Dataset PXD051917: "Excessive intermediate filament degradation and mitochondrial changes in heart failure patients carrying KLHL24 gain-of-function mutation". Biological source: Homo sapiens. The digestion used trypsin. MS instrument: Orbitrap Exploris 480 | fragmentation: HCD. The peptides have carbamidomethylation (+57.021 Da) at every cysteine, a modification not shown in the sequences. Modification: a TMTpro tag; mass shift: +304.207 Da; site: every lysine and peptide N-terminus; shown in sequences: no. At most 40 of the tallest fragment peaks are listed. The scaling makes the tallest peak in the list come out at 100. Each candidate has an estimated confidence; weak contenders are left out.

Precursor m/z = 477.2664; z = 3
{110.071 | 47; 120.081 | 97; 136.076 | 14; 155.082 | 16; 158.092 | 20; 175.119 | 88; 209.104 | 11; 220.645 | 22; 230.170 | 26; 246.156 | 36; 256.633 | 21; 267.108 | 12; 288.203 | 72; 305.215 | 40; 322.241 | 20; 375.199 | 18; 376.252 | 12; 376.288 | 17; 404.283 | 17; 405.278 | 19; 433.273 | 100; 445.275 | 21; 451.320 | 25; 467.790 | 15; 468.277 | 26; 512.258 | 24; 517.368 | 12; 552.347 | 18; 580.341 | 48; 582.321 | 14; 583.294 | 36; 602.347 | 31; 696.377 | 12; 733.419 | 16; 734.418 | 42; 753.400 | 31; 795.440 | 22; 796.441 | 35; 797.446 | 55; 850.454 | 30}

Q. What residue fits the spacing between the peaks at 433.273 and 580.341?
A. Taking the difference yields 147.068, in agreement with phenylalanine (F), residue mass 147.068.

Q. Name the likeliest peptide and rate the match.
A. {"QFPGLAHEAR": 0.99}

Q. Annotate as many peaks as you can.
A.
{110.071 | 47 [imm(H)]; 120.081 | 97 [imm(F)]; 136.076 | 14 [unassigned]; 155.082 | 16 [int(PG)]; 158.092 | 20 [y1-NH3]; 175.119 | 88 [y1]; 209.104 | 11 [int(AH)]; 220.645 | 22 [unassigned]; 230.170 | 26 [unassigned]; 246.156 | 36 [y2]; 256.633 | 21 [y4 2+]; 267.108 | 12 [int(HE)]; 288.203 | 72 [unassigned]; 305.215 | 40 [cleaved tag]; 322.241 | 20 [unassigned]; 375.199 | 18 [y3]; 376.252 | 12 [unassigned]; 376.288 | 17 [unassigned]; 404.283 | 17 [unassigned]; 405.278 | 19 [a1]; 433.273 | 100 [b1]; 445.275 | 21 [unassigned]; 451.320 | 25 [unassigned]; 467.790 | 15 [unassigned]; 468.277 | 26 [unassigned]; 512.258 | 24 [y4]; 517.368 | 12 [unassigned]; 552.347 | 18 [a2]; 580.341 | 48 [b2]; 582.321 | 14 [unassigned]; 583.294 | 36 [y5]; 602.347 | 31 [unassigned]; 696.377 | 12 [y6]; 733.419 | 16 [unassigned]; 734.418 | 42 [b4]; 753.400 | 31 [y7]; 795.440 | 22 [unassigned]; 796.441 | 35 [unassigned]; 797.446 | 55 [unassigned]; 850.454 | 30 [y8]}

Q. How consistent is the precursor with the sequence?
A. With a calculated m/z of 477.2672, the error comes to -1.7 ppm.

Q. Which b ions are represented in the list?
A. b1, b2 and b4.

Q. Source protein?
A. Protein O-linked-mannose beta-1,4-N-acetylglucosaminyltransferase 2 (POMGNT2, Q8NAT1), residues 181 to 190.

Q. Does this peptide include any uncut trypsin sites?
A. Count: 0.